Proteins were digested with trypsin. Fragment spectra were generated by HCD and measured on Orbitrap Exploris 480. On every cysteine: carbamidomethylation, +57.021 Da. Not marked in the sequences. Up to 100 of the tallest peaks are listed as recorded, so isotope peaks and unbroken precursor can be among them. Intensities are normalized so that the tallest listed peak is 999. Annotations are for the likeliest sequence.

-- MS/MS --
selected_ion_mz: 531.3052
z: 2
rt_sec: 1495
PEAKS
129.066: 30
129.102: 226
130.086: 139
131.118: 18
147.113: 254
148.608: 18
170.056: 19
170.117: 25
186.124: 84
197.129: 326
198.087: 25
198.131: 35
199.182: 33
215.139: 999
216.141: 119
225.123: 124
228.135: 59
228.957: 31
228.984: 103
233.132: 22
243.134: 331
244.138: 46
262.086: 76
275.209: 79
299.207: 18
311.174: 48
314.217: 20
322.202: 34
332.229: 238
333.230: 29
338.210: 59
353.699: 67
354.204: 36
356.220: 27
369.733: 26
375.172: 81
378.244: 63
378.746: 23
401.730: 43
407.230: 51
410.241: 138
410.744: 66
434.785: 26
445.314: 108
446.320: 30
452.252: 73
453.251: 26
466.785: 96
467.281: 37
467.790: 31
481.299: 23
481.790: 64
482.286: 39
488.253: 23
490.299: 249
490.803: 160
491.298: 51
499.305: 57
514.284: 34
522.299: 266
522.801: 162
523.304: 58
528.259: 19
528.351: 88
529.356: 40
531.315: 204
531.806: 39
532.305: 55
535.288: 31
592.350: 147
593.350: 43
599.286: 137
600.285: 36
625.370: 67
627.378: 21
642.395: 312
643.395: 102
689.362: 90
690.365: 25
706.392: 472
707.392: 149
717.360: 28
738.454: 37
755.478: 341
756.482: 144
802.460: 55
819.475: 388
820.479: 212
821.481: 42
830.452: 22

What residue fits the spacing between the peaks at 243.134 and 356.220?
Gap: 113.086 | Match: leucine or isoleucine (L/I) | Residue mass: 113.084

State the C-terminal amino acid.
It is lysine (K).

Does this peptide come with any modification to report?
Yes - oxidation on M5.

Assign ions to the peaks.
129.102 (y1-18), 130.086 (y1-17), 147.113 (y1), 186.124 (int GK), 215.139 (a2), 216.141 (a2 M+1), 225.123 (b2-18), 228.135 (int LN), 243.134 (b2), 244.138 (b2 M+1), 262.086 (int NM[+15.9949]), 275.209 (y2), 299.207 (int IGK), 314.217 (y3-18), 332.229 (y3), 333.230 (y3 M+1), 338.210 (b3-18), 353.699 (y6^2+), 354.204 (y6^2+ M+1), 356.220 (b3), 375.172 (int LNM[+15.9949]), 378.244 (y7-64^2+), 378.746 (y7-64^2+ M+1), 401.730 (y7-17^2+), 410.241 (y7^2+), 410.744 (y7^2+ M+1), 434.785 (y8-64^2+), 445.314 (y4), 446.320 (y4 M+1), 452.252 (b4-18), 453.251 (b4-18 M+1), 466.785 (y8^2+), 488.253 (int LLNM[+15.9949]), 499.305 (prec-64^2+), 522.299 (prec-18^2+), 522.801 (prec-18^2+ M+1), 523.304 (prec-18^2+ M+2), 528.351 (y5-64), 529.356 (y5-64 M+1), 592.350 (y5), 593.350 (y5 M+1), 599.286 (b5-18), 600.285 (b5-18 M+1), 642.395 (y6-64), 643.395 (y6-64 M+1), 689.362 (y6-17), 690.365 (y6-17 M+1), 706.392 (y6), 707.392 (y6 M+1), 755.478 (y7-64), 756.482 (y7-64 M+1), 819.475 (y7), 820.479 (y7 M+1), 821.481 (y7 M+2)

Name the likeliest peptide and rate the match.
ELLNM[+15.9949]IGKK
Match probability: 0.99